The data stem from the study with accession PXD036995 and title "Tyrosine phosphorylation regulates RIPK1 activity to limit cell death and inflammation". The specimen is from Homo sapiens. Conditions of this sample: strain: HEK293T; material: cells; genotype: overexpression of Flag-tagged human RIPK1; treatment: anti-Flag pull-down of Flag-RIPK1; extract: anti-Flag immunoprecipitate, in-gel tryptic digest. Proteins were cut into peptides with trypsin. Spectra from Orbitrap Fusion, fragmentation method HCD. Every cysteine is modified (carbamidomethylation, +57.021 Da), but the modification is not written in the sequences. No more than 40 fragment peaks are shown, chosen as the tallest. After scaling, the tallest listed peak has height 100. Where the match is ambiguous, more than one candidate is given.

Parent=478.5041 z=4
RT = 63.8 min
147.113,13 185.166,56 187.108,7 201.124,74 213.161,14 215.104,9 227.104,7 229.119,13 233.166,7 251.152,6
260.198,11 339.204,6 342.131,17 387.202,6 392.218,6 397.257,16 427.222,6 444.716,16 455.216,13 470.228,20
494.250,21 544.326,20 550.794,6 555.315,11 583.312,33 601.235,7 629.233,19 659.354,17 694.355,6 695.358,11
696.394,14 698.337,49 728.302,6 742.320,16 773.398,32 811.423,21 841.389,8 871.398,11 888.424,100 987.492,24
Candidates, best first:
1. DLKPEN[Deamidated]ILVDNDFHIK - almost certain, 99%
Calculated mass: 1909.9785 Da | Mass error: +4.6 ppm | Bond coverage: 12 of 15 | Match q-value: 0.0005 | Protein: Receptor-interacting serine/threonine-protein kinase 1 (RIPK1, Q13546) | Location: 138-153 | Stretches of unproven order: D1-L2, K3-E5
Annotated peaks:
- y1+, 147.11
- y2+, 260.20
- y3+, 397.26
- y4+, 544.33
- y5+, 659.35
- y6+, 773.40
- y6++, 387.20
- y7+, 888.42
- y7++, 444.72
- y8+, 987.49
- y8++, 494.25
- y9++, 550.79
- b2+, 229.12
- b5+, 583.31
- b6+, 698.34
- b7+, 811.42
- y7-NH3+, 871.40
- b3-H2O+, 339.20
- a2+, 201.12
- a5+, 555.32
- int. LV-CO, 185.17
- int. VD-CO, 187.11
- int. LV, 213.16
- int. VD, 215.10
- int. PE, 227.10
- int. HI, 251.15
- int. PEN[Deamidated], 342.13
- int. PEN[Deamidated]I, 455.22
- int. KPEN[Deamidated], 470.23